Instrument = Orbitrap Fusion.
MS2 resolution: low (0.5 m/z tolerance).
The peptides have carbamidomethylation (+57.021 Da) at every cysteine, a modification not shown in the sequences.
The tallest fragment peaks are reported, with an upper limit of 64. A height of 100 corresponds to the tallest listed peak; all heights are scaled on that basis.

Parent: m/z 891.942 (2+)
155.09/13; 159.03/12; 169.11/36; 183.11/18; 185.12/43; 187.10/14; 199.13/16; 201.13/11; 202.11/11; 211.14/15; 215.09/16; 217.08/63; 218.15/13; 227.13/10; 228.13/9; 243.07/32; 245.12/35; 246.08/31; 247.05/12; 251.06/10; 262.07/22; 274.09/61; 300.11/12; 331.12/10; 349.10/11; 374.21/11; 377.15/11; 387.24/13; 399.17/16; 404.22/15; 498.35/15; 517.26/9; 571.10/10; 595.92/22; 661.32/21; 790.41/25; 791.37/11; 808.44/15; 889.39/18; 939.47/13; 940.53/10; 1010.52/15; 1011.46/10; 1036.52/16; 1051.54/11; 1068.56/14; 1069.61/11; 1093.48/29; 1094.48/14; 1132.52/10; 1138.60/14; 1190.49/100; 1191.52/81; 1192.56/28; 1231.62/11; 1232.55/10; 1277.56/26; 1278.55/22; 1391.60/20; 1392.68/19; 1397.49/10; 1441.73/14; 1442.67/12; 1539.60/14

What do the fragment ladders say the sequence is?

The precursor is at m/z 891.942, its charge is 2+, and its neutral mass is 1781.869 Da.

y series read C-terminus first; origin at water plus a proton (19.018):
y 185.12: +166.10 = a gap, left open
y 300.11: +114.99 = D
y 399.17: +99.06 = V
y 498.35: +99.18 = V
y 661.32: +162.97 = Y
y 790.41: +129.09 = E
y 889.39: +98.98 = V
y 1036.52: +147.13 = F
y 1093.48: +56.96 = G
y 1190.49: +97.01 = P
y 1277.56: +87.07 = S
y 1391.60: +114.04 = N
Intact peptide (MH+) less the final y ion: 391.28 = a gap, left open

Reading, N- to C-terminus: <391.28>NSPGFVEYVVD<166.10> (unresolved stretches are given as masses).

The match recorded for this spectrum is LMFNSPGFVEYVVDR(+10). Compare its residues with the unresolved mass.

- LMF: calculated 391.193, observed 391.28
- R(+10): calculated 166.109, observed 166.10
Whole peptide: calculated 1781.869 Da, measured 1781.869.

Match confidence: confident
Annotated peaks: 185.12 y(1), 217.08 a(2), 227.13 b(2)-H2O, 245.12 b(2), 300.11 y(2), 374.21 b(3)-H2O, 399.17 y(3), 498.35 y(4), 595.92 y(10) 2+, 661.32 y(5), 790.41 y(6), 791.37 y(6) isotope, 889.39 y(7), 1036.52 y(8), 1093.48 y(9), 1094.48 y(9) isotope, 1190.49 y(10), 1191.52 y(10) isotope, 1277.56 y(11), 1278.55 y(11) isotope, 1391.60 y(12), 1392.68 y(12) isotope